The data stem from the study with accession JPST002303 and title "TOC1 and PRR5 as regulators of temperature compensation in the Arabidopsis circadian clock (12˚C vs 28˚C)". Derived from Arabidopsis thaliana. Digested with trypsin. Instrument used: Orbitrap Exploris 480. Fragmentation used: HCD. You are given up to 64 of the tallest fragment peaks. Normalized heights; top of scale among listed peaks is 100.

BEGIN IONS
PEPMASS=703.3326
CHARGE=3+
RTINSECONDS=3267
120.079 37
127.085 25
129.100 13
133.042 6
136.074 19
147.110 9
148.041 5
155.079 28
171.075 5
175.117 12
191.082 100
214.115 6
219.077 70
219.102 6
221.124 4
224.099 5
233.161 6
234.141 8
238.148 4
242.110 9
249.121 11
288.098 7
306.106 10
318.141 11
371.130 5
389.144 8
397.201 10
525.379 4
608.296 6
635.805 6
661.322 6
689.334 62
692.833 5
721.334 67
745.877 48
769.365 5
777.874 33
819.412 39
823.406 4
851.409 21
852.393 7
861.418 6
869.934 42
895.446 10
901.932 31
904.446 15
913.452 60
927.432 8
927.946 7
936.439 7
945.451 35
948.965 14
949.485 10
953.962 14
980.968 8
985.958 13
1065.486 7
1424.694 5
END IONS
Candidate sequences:
1. M(+15.99)ASTFIGNSTSIQEM(+15.99)FRR (prob. 0.99)
Elemental formula: C88H142N26O30S2 | Theoretical neutral mass: 2106.9827 Da | Intensity explained: 76% | Measured neutral mass: 2106.976 Da | Residues the ladder does not order: S9-R17
Peaks accounted for:
mz,ion
175.12,y1 +R
635.81,y10++
692.83,y11++ +N
721.33,y12++ +G
777.87,y13++ +I
851.41,y14++ +F
901.93,y15++ +T
945.45,y16++ +S
980.97,y17++ +A
219.08,b2 +M(+15.99)A
306.11,b3 +S
608.30,y4-NH3
1065.49,y8-NH3
689.33,y12-CH4SO++
745.88,y13-CH4SO++
769.37,y13-NH3++
819.41,y14-CH4SO++
869.93,y15-CH4SO++
913.45,y16-CH4SO++
936.44,y16-H2O++
948.97,y17-CH4SO++
155.08,b2-CH4SO
242.11,b3-CH4SO
288.10,b3-H2O
389.14,b4-H2O
191.08,a2
221.12,TF-CO internal
249.12,TF internal
120.08,immonium F